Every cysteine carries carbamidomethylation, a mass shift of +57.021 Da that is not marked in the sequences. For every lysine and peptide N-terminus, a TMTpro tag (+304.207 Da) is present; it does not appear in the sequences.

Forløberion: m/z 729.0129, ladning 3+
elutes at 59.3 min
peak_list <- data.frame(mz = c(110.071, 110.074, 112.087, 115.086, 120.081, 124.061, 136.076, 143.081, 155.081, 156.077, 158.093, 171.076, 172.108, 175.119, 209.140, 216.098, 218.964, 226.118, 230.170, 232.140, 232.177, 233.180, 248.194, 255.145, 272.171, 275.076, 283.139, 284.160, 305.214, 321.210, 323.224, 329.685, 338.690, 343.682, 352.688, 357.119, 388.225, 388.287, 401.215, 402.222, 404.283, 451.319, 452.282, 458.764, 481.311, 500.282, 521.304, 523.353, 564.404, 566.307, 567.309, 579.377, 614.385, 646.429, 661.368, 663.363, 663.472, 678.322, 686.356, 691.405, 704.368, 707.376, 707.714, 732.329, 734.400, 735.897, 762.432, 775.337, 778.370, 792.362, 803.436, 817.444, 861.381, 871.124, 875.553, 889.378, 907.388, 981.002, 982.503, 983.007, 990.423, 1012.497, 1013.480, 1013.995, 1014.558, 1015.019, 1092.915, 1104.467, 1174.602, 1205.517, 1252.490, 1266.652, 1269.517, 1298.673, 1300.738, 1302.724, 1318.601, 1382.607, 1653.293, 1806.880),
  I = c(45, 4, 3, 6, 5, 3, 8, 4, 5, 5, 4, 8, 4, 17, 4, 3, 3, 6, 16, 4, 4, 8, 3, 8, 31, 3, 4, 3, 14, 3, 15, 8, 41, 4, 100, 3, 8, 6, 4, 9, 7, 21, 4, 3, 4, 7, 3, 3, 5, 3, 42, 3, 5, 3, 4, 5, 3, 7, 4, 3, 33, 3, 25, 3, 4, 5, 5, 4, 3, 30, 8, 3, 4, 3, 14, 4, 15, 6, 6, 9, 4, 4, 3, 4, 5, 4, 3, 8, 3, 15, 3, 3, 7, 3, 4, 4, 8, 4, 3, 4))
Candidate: FDHVITNM(ox)N(deam)NNYEPR
Reliability: 99%
Monoisotopic mass: 2184.0231 Da
Mass error: -2.8 ppm
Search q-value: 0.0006
Observed mass: 2184.017 Da
Ion assignments: y1 = 175.119 | y2 = 272.171 | y3 = 401.215 | y5 = 678.322 | y6 = 792.362 | y7 = 907.388 | y10 = 1269.517 | y11 = 1382.607 | b1 = 452.282 | b2 = 567.309 | b3 = 704.368 | b3 2+ = 352.688 | b4 = 803.436 | b4 2+ = 402.222 | b5 2+ = 458.764 | b7 2+ = 566.307 | y1-NH3 = 158.093 | y2-NH3 = 255.145 | y6-NH3 = 775.337 | y7-H2O = 889.378 | y8-CH4SO = 990.423 | y9-CH4SO = 1104.467 | y10-CH4SO = 1205.517 | y10-NH3 = 1252.490 | y11-CH4SO = 1318.601 | y12-H2O 2+ = 732.329 | b3-H2O = 686.356 | b3-H2O 2+ = 343.682 | b6-H2O 2+ = 500.282 | int TN = 216.098 | immonium H = 110.071 | immonium R-NH3 = 112.087 | immonium F = 120.081 | immonium Y = 136.076 | tag ion = 305.214

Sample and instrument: Sample from Homo sapiens. Digestion of the proteins employed trypsin. The measurements used Orbitrap Exploris 480 as the mass spectrometer and HCD for fragmentation.